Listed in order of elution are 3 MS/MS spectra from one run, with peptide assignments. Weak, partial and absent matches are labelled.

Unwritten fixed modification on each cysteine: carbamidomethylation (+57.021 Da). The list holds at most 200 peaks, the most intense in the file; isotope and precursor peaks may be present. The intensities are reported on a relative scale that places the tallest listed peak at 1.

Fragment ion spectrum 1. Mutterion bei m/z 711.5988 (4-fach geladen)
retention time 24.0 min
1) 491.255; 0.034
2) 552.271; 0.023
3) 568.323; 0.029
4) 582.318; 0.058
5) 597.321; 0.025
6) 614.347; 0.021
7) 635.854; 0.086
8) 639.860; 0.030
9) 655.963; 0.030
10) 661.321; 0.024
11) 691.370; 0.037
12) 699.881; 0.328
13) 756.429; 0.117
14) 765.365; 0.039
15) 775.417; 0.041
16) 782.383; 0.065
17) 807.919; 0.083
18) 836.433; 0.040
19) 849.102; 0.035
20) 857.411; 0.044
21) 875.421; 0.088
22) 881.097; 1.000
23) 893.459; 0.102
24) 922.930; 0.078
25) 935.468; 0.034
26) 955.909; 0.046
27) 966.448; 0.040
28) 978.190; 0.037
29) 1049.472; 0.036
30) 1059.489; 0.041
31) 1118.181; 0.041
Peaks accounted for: [(635.85, "y14^2"), (699.88, "y15^2 +Q"), (756.43, "y16^2 +I"), (836.43, "y17^2 +C"), (893.46, "y18^2 +N"), (881.10, "y25^3"), (691.37, "y15-17^2")]
Best candidate: TTPDRQQACNCIQGAARALGSGLNAGR, probability 60% or something unlisted, probability 40%

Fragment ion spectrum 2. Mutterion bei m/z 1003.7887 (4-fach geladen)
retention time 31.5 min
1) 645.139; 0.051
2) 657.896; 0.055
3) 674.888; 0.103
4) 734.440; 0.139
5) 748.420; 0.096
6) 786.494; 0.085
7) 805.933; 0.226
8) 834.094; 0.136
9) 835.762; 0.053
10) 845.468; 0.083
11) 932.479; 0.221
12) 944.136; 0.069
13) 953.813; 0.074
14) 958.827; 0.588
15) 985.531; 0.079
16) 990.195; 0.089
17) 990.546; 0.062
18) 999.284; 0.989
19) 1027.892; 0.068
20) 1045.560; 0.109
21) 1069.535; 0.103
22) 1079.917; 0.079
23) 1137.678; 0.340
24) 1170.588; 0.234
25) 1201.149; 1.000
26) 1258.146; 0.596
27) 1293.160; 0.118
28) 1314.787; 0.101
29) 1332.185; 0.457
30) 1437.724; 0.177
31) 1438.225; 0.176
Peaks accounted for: -
Best candidate: no reliable match

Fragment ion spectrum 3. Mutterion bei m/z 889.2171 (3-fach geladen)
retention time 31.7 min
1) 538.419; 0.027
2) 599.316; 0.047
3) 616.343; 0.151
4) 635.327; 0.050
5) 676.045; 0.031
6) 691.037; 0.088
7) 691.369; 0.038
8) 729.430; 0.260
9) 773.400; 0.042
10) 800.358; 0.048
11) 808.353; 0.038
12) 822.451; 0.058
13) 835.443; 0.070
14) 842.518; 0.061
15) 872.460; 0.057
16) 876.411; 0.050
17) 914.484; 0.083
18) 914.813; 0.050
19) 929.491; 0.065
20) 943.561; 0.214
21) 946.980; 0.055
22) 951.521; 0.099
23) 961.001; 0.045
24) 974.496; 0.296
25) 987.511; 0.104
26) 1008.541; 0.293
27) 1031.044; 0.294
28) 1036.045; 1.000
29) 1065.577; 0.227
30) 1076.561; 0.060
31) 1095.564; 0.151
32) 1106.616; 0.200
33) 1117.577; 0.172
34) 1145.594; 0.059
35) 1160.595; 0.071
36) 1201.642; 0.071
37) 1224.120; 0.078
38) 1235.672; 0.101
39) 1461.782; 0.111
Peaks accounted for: -
Best candidate: unknown

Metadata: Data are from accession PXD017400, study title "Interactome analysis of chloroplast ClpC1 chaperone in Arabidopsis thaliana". Sampled organism(s): Arabidopsis thaliana. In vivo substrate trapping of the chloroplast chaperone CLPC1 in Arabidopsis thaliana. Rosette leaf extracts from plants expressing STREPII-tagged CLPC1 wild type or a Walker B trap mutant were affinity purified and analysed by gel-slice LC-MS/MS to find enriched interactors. Experimental condition: material: rosette leaf, StrepTactin affinity eluate. The peptides come from proteins digested with trypsin. Instrument | Q Exactive.